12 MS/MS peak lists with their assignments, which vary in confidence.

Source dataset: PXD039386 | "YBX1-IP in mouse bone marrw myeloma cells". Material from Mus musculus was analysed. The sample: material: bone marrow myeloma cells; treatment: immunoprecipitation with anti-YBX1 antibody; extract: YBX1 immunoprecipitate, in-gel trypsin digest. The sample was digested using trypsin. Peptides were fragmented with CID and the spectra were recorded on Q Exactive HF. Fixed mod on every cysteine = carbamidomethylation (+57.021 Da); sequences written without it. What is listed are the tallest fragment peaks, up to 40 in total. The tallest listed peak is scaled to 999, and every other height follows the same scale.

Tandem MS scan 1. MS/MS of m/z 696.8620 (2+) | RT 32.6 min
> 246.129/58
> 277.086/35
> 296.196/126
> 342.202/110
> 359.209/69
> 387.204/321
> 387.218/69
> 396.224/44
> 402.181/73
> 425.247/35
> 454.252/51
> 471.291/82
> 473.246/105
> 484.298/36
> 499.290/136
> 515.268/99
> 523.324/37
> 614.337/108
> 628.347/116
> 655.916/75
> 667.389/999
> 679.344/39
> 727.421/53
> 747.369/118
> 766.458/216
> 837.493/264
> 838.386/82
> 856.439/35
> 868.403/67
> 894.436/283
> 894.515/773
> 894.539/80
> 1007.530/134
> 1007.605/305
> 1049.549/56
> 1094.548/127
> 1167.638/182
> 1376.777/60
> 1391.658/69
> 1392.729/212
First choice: GQLSLFDLNTER - good, 90%
Modified residues: none
Bonds covered: 4 of 11
Fragment assignments:
387.204	y_3-H2O
471.291	a_5
499.290	b_5
614.337	y_5-H2O
628.347	b_6-H2O
747.369	y_6
894.436	y_7
1007.530	y_8
1094.548	y_9

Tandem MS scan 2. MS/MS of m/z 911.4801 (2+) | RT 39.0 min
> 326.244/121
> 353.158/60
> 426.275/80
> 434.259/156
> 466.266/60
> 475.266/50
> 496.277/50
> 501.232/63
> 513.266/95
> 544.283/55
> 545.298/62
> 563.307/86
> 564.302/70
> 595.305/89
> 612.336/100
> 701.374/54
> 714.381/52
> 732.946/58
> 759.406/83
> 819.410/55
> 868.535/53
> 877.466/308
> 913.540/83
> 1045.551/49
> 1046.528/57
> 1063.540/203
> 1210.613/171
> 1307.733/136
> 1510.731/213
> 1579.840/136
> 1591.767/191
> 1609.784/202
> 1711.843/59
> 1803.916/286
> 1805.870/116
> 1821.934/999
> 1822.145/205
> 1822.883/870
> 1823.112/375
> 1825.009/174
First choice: VLVNGEFWSQVESLSK - firm, 99%
Modified residues: none
Bonds covered: 8 of 15
Fragment assignments:
426.275	b_4
434.259	y_4
466.266	b_5-NH3
545.298	y_5-H2O
563.307	y_5
595.305	b_6-NH3
612.336	b_6
759.406	b_7
877.466	y_8
1045.551	y_9-H2O
1046.528	y_9-NH3
1063.540	y_9
1210.613	y_10
1510.731	y_13
1591.767	y_14-H2O
1609.784	y_14
1821.934	p

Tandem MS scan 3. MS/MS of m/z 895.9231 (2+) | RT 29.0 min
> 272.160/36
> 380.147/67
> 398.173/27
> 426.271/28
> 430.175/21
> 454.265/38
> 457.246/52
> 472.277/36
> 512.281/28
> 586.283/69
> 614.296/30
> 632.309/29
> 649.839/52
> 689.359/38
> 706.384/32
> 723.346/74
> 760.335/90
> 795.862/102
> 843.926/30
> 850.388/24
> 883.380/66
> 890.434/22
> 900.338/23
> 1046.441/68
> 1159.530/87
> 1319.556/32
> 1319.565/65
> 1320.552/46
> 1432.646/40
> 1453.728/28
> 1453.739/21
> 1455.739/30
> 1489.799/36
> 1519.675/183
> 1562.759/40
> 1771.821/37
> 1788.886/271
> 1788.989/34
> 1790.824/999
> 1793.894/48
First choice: SLASLCLYCHEYFK - firm, 99%
Modified residues: only the fixed ones
Bonds covered: 10 of 13
Fragment assignments:
272.160	b_3
430.175	internal-HEY
454.265	b_5-H2O
457.246	y_3
472.277	b_5
586.283	y_4
614.296	b_6-H2O
632.309	b_6
723.346	y_5
760.335	y_11^2
795.862	y_12^2
883.380	y_6
890.434	b_8-H2O
1046.441	y_7
1159.530	y_8
1319.556	y_9
1320.552	y_9 isotope
1432.646	y_10
1519.675	y_11
1790.824	p

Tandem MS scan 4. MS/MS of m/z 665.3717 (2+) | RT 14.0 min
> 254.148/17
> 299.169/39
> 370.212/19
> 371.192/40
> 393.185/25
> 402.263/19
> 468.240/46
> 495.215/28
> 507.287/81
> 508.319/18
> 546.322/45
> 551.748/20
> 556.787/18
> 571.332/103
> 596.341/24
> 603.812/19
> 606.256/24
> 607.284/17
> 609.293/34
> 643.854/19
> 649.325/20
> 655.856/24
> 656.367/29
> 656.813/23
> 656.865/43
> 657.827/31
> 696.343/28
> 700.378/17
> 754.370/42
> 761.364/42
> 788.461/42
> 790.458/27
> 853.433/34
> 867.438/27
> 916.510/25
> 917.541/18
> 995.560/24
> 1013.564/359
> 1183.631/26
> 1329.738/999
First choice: TSKPQELSAGALK - firm, 99%
Modified residues: none
Bonds covered: 5 of 12
Fragment assignments:
299.169	b_3-H2O
371.192	internal-QEL
507.287	y_10^2
546.322	y_6
571.332	y_11^2
656.367	p-H2O^2
656.865	p-NH3^2
853.433	b_8-H2O
916.510	y_9
995.560	y_10-H2O
1013.564	y_10
1183.631	b_12
1329.738	p

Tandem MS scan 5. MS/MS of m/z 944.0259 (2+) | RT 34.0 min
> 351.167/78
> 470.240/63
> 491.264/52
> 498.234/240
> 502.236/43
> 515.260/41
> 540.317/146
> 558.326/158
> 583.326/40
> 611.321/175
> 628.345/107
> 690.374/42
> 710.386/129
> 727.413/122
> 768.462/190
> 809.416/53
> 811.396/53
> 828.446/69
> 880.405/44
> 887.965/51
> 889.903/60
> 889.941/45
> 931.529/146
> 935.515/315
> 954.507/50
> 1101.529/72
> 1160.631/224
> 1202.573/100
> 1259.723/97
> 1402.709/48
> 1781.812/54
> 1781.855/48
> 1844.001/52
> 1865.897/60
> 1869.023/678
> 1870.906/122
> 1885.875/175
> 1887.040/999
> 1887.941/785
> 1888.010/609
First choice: QPAAFIVTQYPLPNTVK - good, 90%
Modified residues: none
Bonds covered: 6 of 16
Fragment assignments:
351.167	b_4-NH3
498.234	b_5-NH3
515.260	b_5
540.317	y_5-H2O
558.326	y_5
611.321	b_6-NH3
628.345	b_6
710.386	b_7-NH3
727.413	b_7
768.462	y_7
931.529	y_8
935.515	p-NH3^2
1160.631	y_10
1887.040	p

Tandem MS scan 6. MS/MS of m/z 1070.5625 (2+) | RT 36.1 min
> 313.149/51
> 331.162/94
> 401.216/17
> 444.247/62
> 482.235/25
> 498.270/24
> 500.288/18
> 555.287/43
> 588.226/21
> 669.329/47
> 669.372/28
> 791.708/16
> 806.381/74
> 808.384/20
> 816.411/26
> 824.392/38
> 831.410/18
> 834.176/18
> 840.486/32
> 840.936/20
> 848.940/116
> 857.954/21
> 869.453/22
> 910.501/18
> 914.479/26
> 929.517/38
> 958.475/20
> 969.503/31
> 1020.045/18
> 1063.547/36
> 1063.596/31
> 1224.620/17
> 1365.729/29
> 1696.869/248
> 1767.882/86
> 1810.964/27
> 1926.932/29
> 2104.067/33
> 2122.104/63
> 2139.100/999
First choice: TTQIPQFILDNSLNGPPER - firm, 99%
Modified residues: none
Bonds covered: 10 of 18
Fragment assignments:
313.149	b_3-H2O
331.162	b_3
401.216	y_3
444.247	b_4
498.270	y_4
555.287	y_5
669.329	y_6
848.940	y_15^2
869.453	y_8
929.517	b_8
969.503	y_17^2
1020.045	y_18^2
1696.869	y_15

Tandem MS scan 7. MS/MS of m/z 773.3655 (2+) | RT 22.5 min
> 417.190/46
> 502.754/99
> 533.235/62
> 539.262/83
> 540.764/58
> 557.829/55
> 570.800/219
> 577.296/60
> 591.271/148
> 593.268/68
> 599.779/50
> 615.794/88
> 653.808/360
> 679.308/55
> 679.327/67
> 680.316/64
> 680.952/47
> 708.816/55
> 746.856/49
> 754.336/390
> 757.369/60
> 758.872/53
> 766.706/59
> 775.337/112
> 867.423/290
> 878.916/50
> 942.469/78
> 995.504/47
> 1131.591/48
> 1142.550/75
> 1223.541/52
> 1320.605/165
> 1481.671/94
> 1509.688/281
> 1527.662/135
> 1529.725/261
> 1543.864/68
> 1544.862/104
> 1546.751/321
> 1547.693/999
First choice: SQSTFQLYSEAER - good, 90%
Modified residues: none
Bonds covered: 4 of 12
Fragment assignments:
533.235	b_5-H2O
591.271	y_5
679.308	b_6
754.336	y_6
867.423	y_7
1142.550	y_9

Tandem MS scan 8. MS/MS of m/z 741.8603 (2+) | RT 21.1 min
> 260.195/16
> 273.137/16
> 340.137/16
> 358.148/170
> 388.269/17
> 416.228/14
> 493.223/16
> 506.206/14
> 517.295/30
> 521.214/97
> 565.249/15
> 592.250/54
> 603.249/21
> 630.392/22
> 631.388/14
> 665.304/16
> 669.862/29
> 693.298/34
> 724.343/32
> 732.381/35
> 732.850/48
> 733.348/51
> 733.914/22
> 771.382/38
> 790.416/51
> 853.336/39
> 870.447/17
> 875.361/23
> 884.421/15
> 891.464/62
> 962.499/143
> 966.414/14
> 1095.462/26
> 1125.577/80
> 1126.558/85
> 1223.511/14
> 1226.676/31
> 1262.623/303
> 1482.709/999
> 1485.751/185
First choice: GYHYATCLEGALK - firm, 99%
Modified residues: only the fixed ones
Bonds covered: 9 of 12
Fragment assignments:
260.195	y_2
340.137	b_3-H2O
358.148	b_3
493.223	a_4
517.295	y_5
521.214	b_4
592.250	b_5
603.249	b_11-H2O^2
630.392	y_6
665.304	a_6
693.298	b_6
732.850	p-H2O^2
733.348	p-NH3^2
790.416	y_7
853.336	b_7
891.464	y_8
962.499	y_9
966.414	b_8
1095.462	b_9
1125.577	y_10
1223.511	b_11
1262.623	y_11
1482.709	p

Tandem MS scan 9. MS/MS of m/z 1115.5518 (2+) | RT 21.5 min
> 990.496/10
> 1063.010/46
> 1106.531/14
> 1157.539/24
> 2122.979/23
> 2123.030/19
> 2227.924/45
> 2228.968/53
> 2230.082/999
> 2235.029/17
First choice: YSPAYAHLVAPGEEGATGAGPSK - tentative, 60%
Fragment assignments:
990.496	y_21^2
1106.531	p-H2O^2
1157.539	y_13
2230.082	p

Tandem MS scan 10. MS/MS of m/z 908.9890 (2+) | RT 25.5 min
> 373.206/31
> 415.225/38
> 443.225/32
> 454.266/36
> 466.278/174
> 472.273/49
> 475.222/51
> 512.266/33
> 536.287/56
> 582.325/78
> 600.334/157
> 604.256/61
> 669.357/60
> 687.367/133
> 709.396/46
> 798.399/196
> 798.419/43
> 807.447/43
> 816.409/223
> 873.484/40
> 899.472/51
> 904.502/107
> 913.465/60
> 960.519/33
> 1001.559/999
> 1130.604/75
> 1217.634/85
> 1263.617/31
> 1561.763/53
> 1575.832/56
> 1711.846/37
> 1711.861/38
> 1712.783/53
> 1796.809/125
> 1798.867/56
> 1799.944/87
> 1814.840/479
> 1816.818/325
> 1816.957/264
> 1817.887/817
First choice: LVTSAQSEPPPPFPPPR - good, 90%
Modified residues: none
Bonds covered: 7 of 16
Fragment assignments:
454.266	b_5-H2O
466.278	y_4
472.273	b_5
536.287	internal-PPPPF
582.325	b_6-H2O
600.334	b_6
669.357	b_7-H2O
687.367	b_7
798.399	b_8-H2O
807.447	y_7
816.409	b_8
904.502	y_8
913.465	b_9
1001.559	y_9
1130.604	y_10
1217.634	y_11
1816.957	p

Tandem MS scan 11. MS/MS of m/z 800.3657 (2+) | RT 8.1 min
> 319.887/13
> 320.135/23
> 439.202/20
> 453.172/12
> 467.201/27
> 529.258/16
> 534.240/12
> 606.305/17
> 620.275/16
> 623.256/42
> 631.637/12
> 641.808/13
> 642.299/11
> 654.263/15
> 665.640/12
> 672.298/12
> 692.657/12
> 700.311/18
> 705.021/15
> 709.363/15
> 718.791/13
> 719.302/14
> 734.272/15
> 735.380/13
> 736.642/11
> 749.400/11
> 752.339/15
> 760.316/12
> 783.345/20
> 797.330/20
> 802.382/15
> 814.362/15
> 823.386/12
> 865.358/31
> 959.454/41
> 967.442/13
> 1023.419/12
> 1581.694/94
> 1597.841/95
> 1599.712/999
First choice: [Gln->pyro-Glu]-QHAFSSHSTGSQSQK - good, 90%
Modified residues: cyclisation to pyroglutamate on the N-terminus
Bonds covered: 5 of 14
Fragment assignments:
320.135	b_3
467.201	b_4
623.256	b_6-H2O
718.791	b_14-NH3^2
760.316	b_7-H2O
865.358	b_8
959.454	y_9
1023.419	b_10
1599.712	p

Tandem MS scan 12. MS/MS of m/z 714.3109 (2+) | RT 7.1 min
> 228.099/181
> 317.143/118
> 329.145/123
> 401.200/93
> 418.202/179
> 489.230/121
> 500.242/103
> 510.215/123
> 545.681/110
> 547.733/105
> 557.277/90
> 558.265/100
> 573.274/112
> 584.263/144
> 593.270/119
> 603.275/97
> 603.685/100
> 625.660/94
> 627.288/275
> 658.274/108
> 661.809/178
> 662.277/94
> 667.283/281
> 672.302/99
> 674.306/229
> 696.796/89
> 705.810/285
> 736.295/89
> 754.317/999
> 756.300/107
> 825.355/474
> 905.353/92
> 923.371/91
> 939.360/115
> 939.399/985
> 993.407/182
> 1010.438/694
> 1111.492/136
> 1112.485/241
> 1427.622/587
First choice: SSAATANASSASCSR - firm, 99%
Modified residues: only the fixed ones
Bonds covered: 7 of 14
Fragment assignments:
228.099	b_3-H2O
317.143	b_4
489.230	b_6
547.733	y_11-NH3^2
603.275	b_7
627.288	y_13^2
662.277	y_14-NH3^2
667.283	y_6
674.306	b_8
705.810	p-NH3^2
736.295	y_7-H2O
754.317	y_7
825.355	y_8
939.399	y_9
993.407	y_10-NH3
1010.438	y_10
1111.492	y_11
1427.622	p